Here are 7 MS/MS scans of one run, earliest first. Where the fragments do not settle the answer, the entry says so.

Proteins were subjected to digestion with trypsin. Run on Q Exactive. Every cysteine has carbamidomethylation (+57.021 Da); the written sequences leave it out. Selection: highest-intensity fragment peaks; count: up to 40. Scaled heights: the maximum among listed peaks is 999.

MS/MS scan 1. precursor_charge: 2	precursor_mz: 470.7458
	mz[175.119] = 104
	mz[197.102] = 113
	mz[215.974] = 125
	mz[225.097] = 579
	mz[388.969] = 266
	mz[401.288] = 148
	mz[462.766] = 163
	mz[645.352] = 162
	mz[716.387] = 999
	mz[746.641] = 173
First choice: SHAEEVIR
P(correct): 90%
Explained peaks: 175.119 (y1), 645.352 (y5), 716.387 (y6), 225.097 (b2), 197.102 (a2)

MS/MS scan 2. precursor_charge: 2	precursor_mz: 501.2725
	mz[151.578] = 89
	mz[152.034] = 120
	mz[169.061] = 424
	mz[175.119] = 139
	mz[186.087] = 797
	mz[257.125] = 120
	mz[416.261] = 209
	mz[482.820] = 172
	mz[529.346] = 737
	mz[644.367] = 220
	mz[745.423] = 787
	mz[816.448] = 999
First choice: GAGAELSQLR
P(correct): 90%
Explained peaks: 175.119 (y1), 416.261 (y3), 745.423 (y6), 816.448 (y7), 186.087 (b3), 257.125 (b4)

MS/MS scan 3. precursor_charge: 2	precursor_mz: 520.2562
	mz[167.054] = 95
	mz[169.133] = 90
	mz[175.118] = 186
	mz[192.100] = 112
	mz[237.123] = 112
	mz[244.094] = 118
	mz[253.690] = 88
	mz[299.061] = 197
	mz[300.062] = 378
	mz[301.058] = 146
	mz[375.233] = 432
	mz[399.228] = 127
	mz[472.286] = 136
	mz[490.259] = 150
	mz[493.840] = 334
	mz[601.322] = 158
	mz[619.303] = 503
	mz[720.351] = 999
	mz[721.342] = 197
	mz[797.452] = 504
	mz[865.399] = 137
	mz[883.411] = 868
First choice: GVYTEDSIR
P(correct): 99%
Explained peaks: 175.118 (y1), 375.233 (y3), 490.259 (y4), 619.303 (y5), 720.351 (y6), 883.411 (y7), 865.399 (b8), 237.123 (y4-17(2+))

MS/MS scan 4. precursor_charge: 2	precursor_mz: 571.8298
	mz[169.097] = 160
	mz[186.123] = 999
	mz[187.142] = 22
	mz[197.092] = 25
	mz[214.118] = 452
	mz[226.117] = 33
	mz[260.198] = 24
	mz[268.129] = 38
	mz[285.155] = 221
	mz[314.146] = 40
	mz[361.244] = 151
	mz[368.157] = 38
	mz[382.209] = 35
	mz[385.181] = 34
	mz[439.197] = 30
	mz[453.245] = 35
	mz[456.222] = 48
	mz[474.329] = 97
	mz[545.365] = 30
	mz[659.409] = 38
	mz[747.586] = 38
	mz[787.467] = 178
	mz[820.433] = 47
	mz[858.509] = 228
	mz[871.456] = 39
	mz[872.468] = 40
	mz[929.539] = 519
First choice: NVAAGANAITLK
P(correct): 99%
Explained peaks: 260.198 (y2), 361.244 (y3), 474.329 (y4), 545.365 (y5), 659.409 (y6), 787.467 (y8), 858.509 (y9), 929.539 (y10), 214.118 (b2), 285.155 (b3), 197.092 (b2-17), 268.129 (b3-17), 186.123 (a2), 314.146 (int. AGAN)

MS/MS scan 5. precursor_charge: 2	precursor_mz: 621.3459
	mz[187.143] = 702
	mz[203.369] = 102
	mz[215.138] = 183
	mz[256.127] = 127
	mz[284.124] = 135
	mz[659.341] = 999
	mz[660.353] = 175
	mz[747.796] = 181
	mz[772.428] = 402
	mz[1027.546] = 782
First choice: TIGPTLGAENIR
P(correct): 90%
Explained peaks: 659.341 (y6), 772.428 (y7), 1027.546 (y10), 215.138 (b2), 187.143 (a2), 256.127 (int. GPT)

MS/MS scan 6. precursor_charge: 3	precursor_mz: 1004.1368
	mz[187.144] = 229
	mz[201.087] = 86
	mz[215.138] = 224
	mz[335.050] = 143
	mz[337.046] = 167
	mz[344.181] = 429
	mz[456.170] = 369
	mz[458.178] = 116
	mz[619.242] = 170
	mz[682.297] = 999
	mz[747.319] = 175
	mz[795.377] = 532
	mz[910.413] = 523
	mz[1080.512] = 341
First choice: TIEVPDDQYILDAAEEQGIDLPYSCR
P(correct): 60%
Explained peaks: 682.297 (y5), 795.377 (y6), 910.413 (y7), 1080.512 (y9), 215.138 (b2), 344.181 (b3), 187.144 (a2), 201.087 (int. AE), 456.170 (int. PDDQ)

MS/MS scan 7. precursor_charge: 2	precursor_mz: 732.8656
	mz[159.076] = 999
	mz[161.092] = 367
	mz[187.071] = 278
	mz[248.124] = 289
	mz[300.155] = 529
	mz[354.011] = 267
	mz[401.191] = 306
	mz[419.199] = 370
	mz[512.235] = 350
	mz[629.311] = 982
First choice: DAITEVVSTMVASAA
P(correct): 90%
Explained peaks: 161.092 (y2), 248.124 (y3), 187.071 (b2), 300.155 (b3), 629.311 (b6), 512.235 (b5-18), 159.076 (a2), 419.199 (int. VSTM)